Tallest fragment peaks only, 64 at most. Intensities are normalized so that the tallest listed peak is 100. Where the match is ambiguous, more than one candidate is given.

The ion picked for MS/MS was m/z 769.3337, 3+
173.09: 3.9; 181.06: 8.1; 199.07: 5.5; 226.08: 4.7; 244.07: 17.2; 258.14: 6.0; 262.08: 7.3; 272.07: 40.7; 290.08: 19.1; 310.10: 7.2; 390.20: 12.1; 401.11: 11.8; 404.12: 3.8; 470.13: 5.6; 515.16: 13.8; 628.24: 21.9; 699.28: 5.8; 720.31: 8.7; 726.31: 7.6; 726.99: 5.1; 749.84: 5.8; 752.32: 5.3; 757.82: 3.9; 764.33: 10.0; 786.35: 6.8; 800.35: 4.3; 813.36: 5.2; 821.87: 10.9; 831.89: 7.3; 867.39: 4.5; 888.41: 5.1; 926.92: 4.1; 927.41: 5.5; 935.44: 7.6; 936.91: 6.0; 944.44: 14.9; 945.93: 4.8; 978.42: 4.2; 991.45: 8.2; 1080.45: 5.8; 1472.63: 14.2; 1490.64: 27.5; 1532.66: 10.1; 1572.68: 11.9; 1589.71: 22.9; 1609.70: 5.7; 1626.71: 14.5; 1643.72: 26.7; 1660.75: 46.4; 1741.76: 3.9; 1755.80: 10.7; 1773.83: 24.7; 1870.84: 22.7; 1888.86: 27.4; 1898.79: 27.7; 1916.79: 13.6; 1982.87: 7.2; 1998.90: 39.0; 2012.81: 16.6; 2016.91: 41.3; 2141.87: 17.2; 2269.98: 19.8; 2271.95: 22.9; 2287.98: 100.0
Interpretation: unidentified

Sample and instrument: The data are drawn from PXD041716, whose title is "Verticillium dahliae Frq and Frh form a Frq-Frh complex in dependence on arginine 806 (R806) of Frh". Biological source: Verticillium dahliae JR2. Experimental condition: strain: JR2; material: mycelium; medium: simulated xylem medium; time: 2 days; extract: GFP pull-down eluate. Proteolysis was carried out with trypsin. Recorded on Q Exactive HF. Note that fragments of known charge are reported as if singly charged.